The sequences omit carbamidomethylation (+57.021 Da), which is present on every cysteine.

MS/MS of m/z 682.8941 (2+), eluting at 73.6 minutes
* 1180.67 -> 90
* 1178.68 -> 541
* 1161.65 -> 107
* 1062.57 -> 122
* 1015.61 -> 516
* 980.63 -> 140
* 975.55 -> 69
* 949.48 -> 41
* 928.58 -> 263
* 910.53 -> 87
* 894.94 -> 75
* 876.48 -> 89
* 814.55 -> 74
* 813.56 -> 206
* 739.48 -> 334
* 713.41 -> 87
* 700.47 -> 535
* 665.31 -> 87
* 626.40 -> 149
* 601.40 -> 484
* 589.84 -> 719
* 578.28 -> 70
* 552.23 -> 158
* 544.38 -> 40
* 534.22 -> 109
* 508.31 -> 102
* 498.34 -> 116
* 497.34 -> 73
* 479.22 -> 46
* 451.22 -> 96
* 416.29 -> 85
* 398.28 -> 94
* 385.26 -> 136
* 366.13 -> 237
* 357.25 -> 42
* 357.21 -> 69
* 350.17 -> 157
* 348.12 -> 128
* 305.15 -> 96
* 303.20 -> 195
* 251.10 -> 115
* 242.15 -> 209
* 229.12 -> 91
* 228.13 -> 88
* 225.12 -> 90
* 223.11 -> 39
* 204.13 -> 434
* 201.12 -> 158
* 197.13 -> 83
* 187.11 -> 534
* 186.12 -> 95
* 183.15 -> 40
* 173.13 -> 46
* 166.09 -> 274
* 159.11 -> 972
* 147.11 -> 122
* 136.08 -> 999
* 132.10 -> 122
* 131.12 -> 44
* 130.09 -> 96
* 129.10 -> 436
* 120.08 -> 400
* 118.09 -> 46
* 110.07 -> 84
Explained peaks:
- 147.11: y1
- 204.13: y2
- 303.20: y3
- 416.29: y4
- 544.38: y5
- 601.40: y6
- 700.47: y7
- 813.56: y8
- 928.58: y9
- 1015.61: y10
- 508.31: y10++
- 1178.68: y11
- 589.84: y11++
- 187.11: b2
- 350.17: b3
- 552.23: b5
- 665.31: b6
- 1161.65: b11
- 129.10: y1-H2O
- 130.09: y1-NH3
- 186.12: y2-H2O
- 398.28: y4-H2O
- 534.22: b5-H2O
- 159.11: a2
- 201.12: internal DI-CO
- 223.11: internal YS-CO
- 229.12: internal DI
- 251.10: internal YS
- 348.12: internal YSD-H2O
- 366.13: internal YSD
- 479.22: internal YSDI
- 136.08: imm(Y)
Possible peptides: {"SVYSDIVGKIVGK": 0.99}
PTMs: none; Molecular formula: C62H105N15O19; Explained intensity: 71%; Backbone bonds with an ion: 11 of 12; Neutral mass: 1363.774 Da; Stretches of unproven order: S1-V2

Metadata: This one is from Homo sapiens. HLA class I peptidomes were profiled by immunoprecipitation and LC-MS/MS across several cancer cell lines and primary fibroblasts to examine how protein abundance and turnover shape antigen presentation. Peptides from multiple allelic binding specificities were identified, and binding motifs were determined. Sample conditions: strain: SUP-B15; material: cells; extract: HLA class I bound peptides (immunoprecipitation); method: Q Exactive. Fragmented by HCD.